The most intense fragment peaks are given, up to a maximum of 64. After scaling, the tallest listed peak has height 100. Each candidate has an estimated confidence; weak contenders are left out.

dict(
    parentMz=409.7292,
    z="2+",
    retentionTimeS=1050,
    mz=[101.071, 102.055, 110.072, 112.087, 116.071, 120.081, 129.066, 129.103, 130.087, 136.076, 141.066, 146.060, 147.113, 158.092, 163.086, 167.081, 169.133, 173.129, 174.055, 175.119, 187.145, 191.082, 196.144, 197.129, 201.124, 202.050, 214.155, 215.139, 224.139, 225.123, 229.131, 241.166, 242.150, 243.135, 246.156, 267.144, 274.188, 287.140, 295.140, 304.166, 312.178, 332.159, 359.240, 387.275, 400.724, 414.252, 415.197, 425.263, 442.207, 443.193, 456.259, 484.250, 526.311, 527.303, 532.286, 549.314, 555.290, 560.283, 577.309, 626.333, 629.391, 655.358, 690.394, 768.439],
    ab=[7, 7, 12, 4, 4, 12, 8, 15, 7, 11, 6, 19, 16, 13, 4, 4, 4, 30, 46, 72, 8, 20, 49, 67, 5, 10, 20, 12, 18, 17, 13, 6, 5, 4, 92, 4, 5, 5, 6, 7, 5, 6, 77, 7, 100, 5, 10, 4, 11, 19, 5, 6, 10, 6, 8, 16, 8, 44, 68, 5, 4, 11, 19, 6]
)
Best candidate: QLAM[Oxidation]ALR
Confidence: high, 85%
Next best: none found
Error: -5.1 ppm | Intensity explained: 44% | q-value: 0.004 | Protein match: Polysaccharide biosynthesis protein (FXE67_03400, A0A8B5ZL06) | Observed mass: 817.444 Da | Order not fixed by the main ion series: A3-M4, A5-L6
Fragment ions: 101.071 [a1]; 112.087 [immonium R-NH3]; 158.092 [y1-NH3]; 175.119 [y1]; 214.155 [a2]; 224.139 [b2-H2O]; 225.123 [b2-NH3]; 242.150 [b2]; 359.240 [y3]; 400.724 [prec-H2O++]; 442.207 [b4-H2O]; 443.193 [b4-NH3]; 560.283 [y5-NH3]; 577.309 [y5]; 626.333 [b6-H2O]; 690.394 [y6]

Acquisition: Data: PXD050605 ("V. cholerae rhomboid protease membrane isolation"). The sample was sourced from Vibrio cholerae O1 biovar El Tor str. N16961. Peptides were generated by digestion with trypsin. The peptides were measured on Orbitrap Fusion Lumos.